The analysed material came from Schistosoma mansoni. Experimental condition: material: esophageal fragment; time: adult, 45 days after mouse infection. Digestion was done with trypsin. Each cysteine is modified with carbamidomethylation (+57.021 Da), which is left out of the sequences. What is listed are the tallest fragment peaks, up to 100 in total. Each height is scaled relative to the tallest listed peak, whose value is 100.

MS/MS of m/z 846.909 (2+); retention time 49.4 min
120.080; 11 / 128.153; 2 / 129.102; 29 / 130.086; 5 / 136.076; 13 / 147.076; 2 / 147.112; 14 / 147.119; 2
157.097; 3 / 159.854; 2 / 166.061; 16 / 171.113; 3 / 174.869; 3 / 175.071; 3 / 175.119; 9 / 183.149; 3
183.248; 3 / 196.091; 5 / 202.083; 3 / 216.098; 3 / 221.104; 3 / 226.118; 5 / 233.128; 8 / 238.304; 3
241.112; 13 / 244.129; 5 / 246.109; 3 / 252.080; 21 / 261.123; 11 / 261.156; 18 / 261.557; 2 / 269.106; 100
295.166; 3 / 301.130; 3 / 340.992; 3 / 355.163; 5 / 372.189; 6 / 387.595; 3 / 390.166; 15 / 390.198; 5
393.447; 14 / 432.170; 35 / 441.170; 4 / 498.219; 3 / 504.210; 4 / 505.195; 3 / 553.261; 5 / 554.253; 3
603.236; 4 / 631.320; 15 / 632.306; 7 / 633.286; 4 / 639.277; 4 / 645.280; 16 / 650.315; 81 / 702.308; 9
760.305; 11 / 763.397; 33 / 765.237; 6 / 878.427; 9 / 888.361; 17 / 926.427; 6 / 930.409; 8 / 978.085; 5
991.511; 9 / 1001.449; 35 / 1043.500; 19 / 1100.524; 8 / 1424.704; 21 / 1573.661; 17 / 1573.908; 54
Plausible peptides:
#1 MHYNGVLDLPYENK [very high, 99%]
PTMs: none
Protein: Conserved plasma membrane protein (A0A5K4F9X3)
Species: Schistosoma mansoni
Neutral mass: 1691.803 Da
Peak identities: 129.10 [y1-H2O]; 130.09 [y1-NH3]; 136.08 [Y immonium]; 147.11 [y1]; 157.10 [internal GV]; 233.13 [internal PY-CO]; 241.11 [a2]; 244.13 [y2-NH3]; 261.12 [internal PY]; 261.16 [y2]; 269.11 [b2]; 301.13 [internal HY]; 372.19 [y3-H2O]; 390.17 [internal PYE]; 390.20 [y3]; 432.17 [b3]; 504.21 [internal PYEN]; 553.26 [y4]; 603.24 [b5]; 631.32 [y11²⁺]; 632.31 [y5-H2O]; 633.29 [y5-NH3]; 650.32 [y5]; 702.31 [b6]; 763.40 [y6]; 878.43 [y7]; 930.41 [b8]; 991.51 [y8]; 1043.50 [b9]; 1424.70 [y12]
Probable co-eluting peptide: SSDSSQVIQDFCYR, 2+, precursor 846.37. Ions: 175.07 [b2]; 175.12 [y1]; 645.28 [y4]; 760.31 [y5]; 888.36 [y6]; 1001.45 [y7]; 1100.52 [y8]